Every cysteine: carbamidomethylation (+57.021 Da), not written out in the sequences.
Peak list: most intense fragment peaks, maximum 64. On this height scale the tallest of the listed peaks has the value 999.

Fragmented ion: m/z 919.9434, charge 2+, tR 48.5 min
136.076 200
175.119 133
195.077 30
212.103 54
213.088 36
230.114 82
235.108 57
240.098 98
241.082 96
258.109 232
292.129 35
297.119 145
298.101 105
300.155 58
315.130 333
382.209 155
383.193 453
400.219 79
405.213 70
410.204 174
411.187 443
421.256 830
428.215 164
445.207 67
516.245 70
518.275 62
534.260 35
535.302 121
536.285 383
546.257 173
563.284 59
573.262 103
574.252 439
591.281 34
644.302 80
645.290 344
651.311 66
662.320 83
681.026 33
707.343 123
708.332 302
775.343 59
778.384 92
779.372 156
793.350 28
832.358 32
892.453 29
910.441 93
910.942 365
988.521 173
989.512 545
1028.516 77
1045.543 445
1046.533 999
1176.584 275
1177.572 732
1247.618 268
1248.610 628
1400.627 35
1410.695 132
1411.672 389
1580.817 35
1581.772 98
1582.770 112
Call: QEGLYAMGPLAGDN(+0.98)FVR
How sure: 99%
Also possible: none in contention
Calculated mass: 1837.8669 Da
Matched intensity: 77%
Protein's organism: Homo sapiens
Observed mass: 1837.872 Da
Fragment matches: 136.076 imm. Y, 175.119 y1, 230.114 a2, 235.108 int(YA), 240.098 b2-18, 241.082 b2-17, 258.109 b2, 297.119 b3-18, 298.101 b3-17, 300.155 int(EGL), 315.130 b3, 400.219 a4, 405.213 int(GLYA), 410.204 b4-18, 411.187 b4-17, 421.256 y3, 428.215 b4, 518.275 y4-18, 536.285 y4, 563.284 a5, 573.262 b5-18, 574.252 b5-17, 591.281 b5, 644.302 b6-18, 645.290 b6-17, 651.311 y5, 662.320 b6, 708.332 y6, 775.343 b7-18, 779.372 y7, 793.350 b7, 832.358 b8-18, 892.453 y8, 910.942 parent-18^2, 989.512 y9, 1028.516 y10-18, 1046.533 y10, 1177.572 y11, 1248.610 y12, 1400.627 b14-18, 1411.672 y13, 1581.772 y15, 1582.770 y15 isotope

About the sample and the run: The sample analysed here came from Homo sapiens. Peptides were generated by digestion with trypsin. Peptide fragmentation: HCD.